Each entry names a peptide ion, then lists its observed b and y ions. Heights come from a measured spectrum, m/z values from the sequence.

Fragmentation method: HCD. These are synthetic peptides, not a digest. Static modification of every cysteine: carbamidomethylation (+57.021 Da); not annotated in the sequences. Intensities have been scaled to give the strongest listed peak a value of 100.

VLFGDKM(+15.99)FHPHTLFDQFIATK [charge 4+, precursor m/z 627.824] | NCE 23
#1 147.11: 6 (y1)
#2 213.16: 37 (b2)
#3 216.64: 2 (y4(2+))
#4 248.16: 10 (y2)
#5 290.18: 8 (y5(2+))
#6 319.20: 24 (y3)
#7 354.21: 6 (y6(2+))
#8 411.72: 8 (y7(2+))
#9 432.28: 34 (y4)
#10 476.24: 6 (b12(3+))
#11 485.26: 16 (y8(2+))
#12 513.93: 15 (b13(3+))
#13 532.28: 8 (b5)
#14 541.80: 3 (y9(2+))
#15 546.27: 2 (b9(2+))
#16 562.95: 8 (b14(3+))
#17 579.35: 47 (y5)
#18 592.32: 3 (y10(2+))
#19 601.30: 35 (b15(3+))
#20 643.98: 35 (b16(3+))
#21 663.33: 10 (b11(2+))
#22 693.00: 11 (b17(3+))
#23 698.02: 2 (y17(3+))
#24 707.41: 18 (y6)
#25 709.38: 8 (y12(2+))
#26 713.85: 21 (b12(2+))
#27 717.02: 10 (y18(3+))
#28 730.70: 6 (b18(3+))
#29 754.38: 5 (b19(3+))
#30 766.05: 100 (y19(3+))
#31 770.39: 29 (b13(2+))
#32 803.74: 13 (y20(3+))
#33 822.44: 21 (y7)
#34 843.93: 11 (b14(2+))
#35 901.44: 15 (b15(2+))
#36 965.47: 26 (b16(2+))
#37 969.50: 19 (y8)
#38 1039.00: 10 (b17(2+))

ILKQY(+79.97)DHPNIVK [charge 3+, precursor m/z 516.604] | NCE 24
#1 147.11: 15 (y1)
#2 227.18: 15 (b2)
#3 246.18: 3 (y2)
#4 285.68: 6 (y5(2+))
#5 354.21: 10 (y6(2+))
#6 489.73: 16 (b7(2+))
#7 533.24: 2 (y8(2+))
#8 570.36: 20 (y5)
#9 595.27: 12 (b9(2+))
#10 597.27: 15 (y9(2+))
#11 651.82: 32 (b10(2+))
#12 661.32: 100 (y10(2+))
#13 701.35: 33 (b11(2+))
#14 707.42: 6 (y6)
#15 717.86: 35 (y11(2+))
#16 841.39: 5 (b6)
#17 978.44: 4 (b7)
#18 1189.54: 2 (b9)

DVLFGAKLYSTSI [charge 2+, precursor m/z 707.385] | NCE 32
#1 132.10: 22 (y1)
#2 215.10: 100 (b2)
#3 219.13: 60 (y2)
#4 320.18: 6 (y3)
#5 328.19: 53 (b3)
#6 407.21: 3 (y4)
#7 475.26: 4 (b4)
#8 504.28: 2 (b9(2+))
#9 532.28: 4 (b5)
#10 570.28: 3 (y5)
#11 603.31: 8 (b6)
#12 683.36: 3 (y6)
#13 731.41: 2 (b7)
#14 811.46: 8 (y7)
#15 844.49: 13 (b8)
#16 882.49: 4 (y8)
#17 939.51: 25 (y9)
#18 1007.56: 6 (b9)
#19 1086.58: 18 (y10)
#20 1094.59: 3 (b10)
#21 1195.64: 1 (b11)
#22 1199.67: 3 (y11)

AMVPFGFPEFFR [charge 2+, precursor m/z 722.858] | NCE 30
#1 175.12: 2 (y1)
#2 203.08: 64 (b2)
#3 302.15: 21 (b3)
#4 322.19: 2 (y2)
#5 399.21: 1 (b4)
#6 450.22: 2 (y7(2+))
#7 469.26: 5 (y3)
#8 523.76: 1 (y8(2+))
#9 572.28: 80 (y9(2+))
#10 598.30: 2 (y4)
#11 621.82: 9 (y10(2+))
#12 695.35: 64 (y5)
#13 842.42: 10 (y6)
#14 899.44: 56 (y7)
#15 1046.51: 31 (y8)
#16 1143.56: 100 (y9)
#17 1242.63: 3 (y10)

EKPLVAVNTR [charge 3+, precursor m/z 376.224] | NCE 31
#1 175.12: 26 (y1)
#2 245.14: 2 (y4(2+))
#3 258.14: 22 (b2)
#4 276.17: 15 (y2)
#5 390.21: 100 (y3)
#6 468.28: 21 (b4)
#7 489.28: 61 (y4)
#8 560.32: 80 (y5)
#9 638.39: 6 (b6)
#10 659.38: 5 (y6)
#11 772.47: 2 (y7)

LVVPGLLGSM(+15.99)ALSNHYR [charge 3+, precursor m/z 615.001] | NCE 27
#1 175.12: 2 (y1)
#2 213.16: 72 (b2)
#3 312.23: 11 (b3)
#4 338.18: 3 (y2)
#5 475.24: 2 (y3)
#6 576.27: 8 (y10(2+))
#7 589.28: 2 (y4)
#8 632.81: 8 (y11(2+))
#9 676.32: 6 (y5)
#10 689.35: 4 (y12(2+))
#11 717.86: 9 (y13(2+))
#12 766.39: 100 (y14(2+))
#13 789.40: 2 (y6)
#14 815.92: 18 (y15(2+))
#15 860.44: 2 (y7)
#16 1151.53: 4 (y10)

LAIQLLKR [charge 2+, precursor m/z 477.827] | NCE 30
#1 175.12: 58 (y1)
#2 185.13: 100 (b2)
#3 298.21: 11 (b3)
#4 303.21: 13 (y2)
#5 329.22: 18 (y5(2+))
#6 385.77: 70 (y6(2+))
#7 416.30: 20 (y3)
#8 421.28: 59 (y7(2+))
#9 426.27: 26 (b4)
#10 529.38: 45 (y4)
#11 539.36: 9 (b5)
#12 657.44: 93 (y5)
#13 770.52: 53 (y6)
#14 841.56: 23 (y7)

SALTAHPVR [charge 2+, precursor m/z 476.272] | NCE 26
#1 159.08: 31 (b2)
#2 175.12: 12 (y1)
#3 254.65: 12 (y4(2+))
#4 272.16: 24 (b3)
#5 274.19: 3 (y2)
#6 290.17: 11 (y5(2+))
#7 340.70: 44 (y6(2+))
#8 371.24: 71 (y3)
#9 373.21: 16 (b4)
#10 397.24: 96 (y7(2+))
#11 432.76: 21 (y8(2+))
#12 444.25: 7 (b5)
#13 508.30: 71 (y4)
#14 579.34: 61 (y5)
#15 581.30: 17 (b6)
#16 678.36: 1 (b7)
#17 680.38: 100 (y6)
#18 777.43: 4 (b8)
#19 793.47: 32 (y7)